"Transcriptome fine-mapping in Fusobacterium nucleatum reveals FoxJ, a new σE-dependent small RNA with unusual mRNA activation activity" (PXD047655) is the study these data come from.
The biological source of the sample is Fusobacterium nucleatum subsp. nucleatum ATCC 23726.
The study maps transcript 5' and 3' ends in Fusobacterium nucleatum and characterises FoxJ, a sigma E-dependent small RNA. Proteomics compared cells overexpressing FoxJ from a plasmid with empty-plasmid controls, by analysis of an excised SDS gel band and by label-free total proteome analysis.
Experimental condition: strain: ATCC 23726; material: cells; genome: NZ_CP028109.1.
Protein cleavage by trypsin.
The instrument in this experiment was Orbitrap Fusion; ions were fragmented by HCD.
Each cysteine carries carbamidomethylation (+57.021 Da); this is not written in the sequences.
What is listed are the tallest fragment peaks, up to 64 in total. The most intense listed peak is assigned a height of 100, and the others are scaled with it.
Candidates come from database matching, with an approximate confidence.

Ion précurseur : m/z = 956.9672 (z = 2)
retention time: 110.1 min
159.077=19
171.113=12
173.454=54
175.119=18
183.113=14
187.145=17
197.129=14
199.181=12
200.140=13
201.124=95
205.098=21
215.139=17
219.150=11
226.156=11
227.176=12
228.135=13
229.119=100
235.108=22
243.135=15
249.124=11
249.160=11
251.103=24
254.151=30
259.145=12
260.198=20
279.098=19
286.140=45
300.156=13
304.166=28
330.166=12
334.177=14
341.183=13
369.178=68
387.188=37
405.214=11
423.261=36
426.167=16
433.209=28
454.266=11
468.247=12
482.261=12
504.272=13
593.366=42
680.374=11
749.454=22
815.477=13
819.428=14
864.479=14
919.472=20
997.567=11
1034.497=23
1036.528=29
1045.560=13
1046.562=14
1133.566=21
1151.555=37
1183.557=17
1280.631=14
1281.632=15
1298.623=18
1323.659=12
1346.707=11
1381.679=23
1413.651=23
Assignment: DLGTIDFN[Deamidated]GDDGVGIYLK, probability 0.99
Chemical formula: C85H129N19O31 | Theoretical neutral mass: 1911.9102 Da | Bonds covered: 12 of 17 | From protein: Outer membrane autotransporter barrel domain protein (HMPREF0397_1639, D5REK4) | Neutral mass: 1911.920 Da | Order not shown by the fragments: D1-L2, G9-D10, G12-V13, G14-I15, L17-K18
Peak labels:
260.20 → y2 +LK
423.26 → y3 +Y
593.37 → y5 +GI
749.45 → y7 +GV
864.48 → y8 +D
1036.53 → y10 +GD
1151.56 → y11 +N[Deamidated]
1298.62 → y12 +F
1413.65 → y13 +D
229.12 → b2 +DL
286.14 → b3 +G
387.19 → b4 +T
1280.63 → y12-H2O
369.18 → b4-H2O
482.26 → b5-H2O
201.12 → a2
159.08 → internal-GT
171.11 → internal-LG
187.15 → internal-TI-CO
197.13 → internal-TI-H2O
215.14 → internal-TI
330.17 → internal-TID
334.18 → internal-GIY
1281.63 → y12-H2O isotope